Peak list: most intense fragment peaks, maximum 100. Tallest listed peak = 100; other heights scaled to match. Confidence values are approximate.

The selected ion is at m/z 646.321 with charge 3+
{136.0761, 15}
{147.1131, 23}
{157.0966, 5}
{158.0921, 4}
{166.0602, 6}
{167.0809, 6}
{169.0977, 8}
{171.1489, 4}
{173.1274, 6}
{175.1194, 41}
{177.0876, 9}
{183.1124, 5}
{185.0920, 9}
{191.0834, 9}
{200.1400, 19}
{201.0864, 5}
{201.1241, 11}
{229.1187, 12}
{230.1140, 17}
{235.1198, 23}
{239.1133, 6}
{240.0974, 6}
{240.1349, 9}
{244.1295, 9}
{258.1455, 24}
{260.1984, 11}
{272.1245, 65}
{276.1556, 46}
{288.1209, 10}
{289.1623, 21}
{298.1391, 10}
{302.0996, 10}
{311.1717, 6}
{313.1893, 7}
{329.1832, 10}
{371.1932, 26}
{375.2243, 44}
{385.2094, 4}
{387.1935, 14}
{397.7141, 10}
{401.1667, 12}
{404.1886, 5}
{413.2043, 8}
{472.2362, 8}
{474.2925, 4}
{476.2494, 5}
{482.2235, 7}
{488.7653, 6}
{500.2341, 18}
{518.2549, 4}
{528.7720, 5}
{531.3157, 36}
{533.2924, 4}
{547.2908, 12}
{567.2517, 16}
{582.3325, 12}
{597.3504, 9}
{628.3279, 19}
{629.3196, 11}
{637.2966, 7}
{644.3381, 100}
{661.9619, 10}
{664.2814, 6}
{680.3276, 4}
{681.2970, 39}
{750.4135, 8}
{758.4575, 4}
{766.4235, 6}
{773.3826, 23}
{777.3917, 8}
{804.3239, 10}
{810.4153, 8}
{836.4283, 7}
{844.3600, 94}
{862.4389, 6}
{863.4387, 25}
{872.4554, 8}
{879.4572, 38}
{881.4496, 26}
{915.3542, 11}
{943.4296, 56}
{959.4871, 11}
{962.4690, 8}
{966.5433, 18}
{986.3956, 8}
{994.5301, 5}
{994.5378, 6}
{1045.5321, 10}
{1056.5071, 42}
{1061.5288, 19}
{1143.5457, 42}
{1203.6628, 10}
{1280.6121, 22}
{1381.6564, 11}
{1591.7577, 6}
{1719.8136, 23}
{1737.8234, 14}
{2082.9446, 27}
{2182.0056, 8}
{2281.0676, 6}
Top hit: AKEQVTHSLVYNYNDR 0.99
Chemical formula: C84H129N25O28 | Calculated mass: 1935.9439 Da | Share of listed intensity explained: 36% | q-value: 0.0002 | Residues whose order the peaks leave open: A1-K2, Q4-V5, N14-D15
Interpreted peaks:
- 136.0761: immonium Y
- 158.0921: y1-NH3
- 175.1194: y1
- 183.1124: b2-NH3
- 200.1400: b2
- 311.1717: b3-H2O
- 329.1832: b3
- 397.7141: b7 2+
- 404.1886: y3
- 488.7653: b9-H2O 2+
- 567.2517: y4
- 681.2970: y5
- 777.3917: b7-NH3
- 844.3600: y6
- 863.4387: b8-H2O
- 881.4496: b8
- 943.4296: y7
- 966.5433: a9
- 994.5301: b9
- 1056.5071: y8
- 1143.5457: y9
- 1280.6121: y10
- 1381.6564: y11
- 1591.7577: y13-NH3
- 1719.8136: y14-H2O
- 1737.8234: y14

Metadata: Organism of origin: Streptomyces rimosus subsp. rimosus. Recorded for this sample: material: cells. Digestion enzyme: trypsin. Tandem mass spectra were obtained on Q Exactive HF. Peaks come from MaxQuant's processed lists, in which most multiply charged fragments are given as 1+.